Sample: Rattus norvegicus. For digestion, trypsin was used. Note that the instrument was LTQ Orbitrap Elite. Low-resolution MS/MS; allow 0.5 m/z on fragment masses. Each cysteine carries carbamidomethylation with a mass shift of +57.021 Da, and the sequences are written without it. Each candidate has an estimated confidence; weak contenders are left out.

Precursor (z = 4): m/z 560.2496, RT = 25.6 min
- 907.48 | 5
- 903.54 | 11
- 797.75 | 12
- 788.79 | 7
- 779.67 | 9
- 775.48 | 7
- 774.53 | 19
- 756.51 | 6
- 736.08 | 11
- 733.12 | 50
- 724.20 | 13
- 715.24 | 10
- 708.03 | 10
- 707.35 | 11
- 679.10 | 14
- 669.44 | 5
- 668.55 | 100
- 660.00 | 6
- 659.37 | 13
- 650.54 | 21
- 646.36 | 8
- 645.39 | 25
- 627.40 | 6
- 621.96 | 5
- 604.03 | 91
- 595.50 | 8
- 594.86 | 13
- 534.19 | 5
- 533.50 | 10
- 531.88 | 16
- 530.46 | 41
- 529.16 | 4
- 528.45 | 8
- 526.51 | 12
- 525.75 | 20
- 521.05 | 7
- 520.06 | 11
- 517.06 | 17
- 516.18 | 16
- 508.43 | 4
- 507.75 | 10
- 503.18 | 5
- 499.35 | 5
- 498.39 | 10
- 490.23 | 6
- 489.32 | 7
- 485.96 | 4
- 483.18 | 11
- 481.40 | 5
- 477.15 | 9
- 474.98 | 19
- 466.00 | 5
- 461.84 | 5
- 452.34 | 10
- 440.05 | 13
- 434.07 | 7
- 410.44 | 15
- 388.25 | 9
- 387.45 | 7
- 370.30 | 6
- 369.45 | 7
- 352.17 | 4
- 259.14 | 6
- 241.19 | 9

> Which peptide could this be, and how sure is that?
KEEEEEEEEEEGASKEVTK
Est. probability: 95%

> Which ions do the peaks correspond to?
y8^2+ (410.44), y9^2+ (474.98), y11^2+ (604.03), y12^2+ (668.55), y13^2+ (733.12), y14^2+ (797.75), b3 (387.45), b4 (516.18), b5 (645.39), b7 (903.54), b7^2+ (452.34), b8^2+ (517.06), y10-18^2+ (530.46), b2-17 (241.19), b4-18 (498.39), b5-18 (627.40), b13^2+ or b6 (774.53), b5 13C (646.36)

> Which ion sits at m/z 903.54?
m/z 903.54 is b7: the first 7 residues (KEEEEEE), charge 1+.

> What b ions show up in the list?
b3, b4, b5, b7 and b8.

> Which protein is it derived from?
Alpha-internexin (Ina, P23565), residues 448 to 466.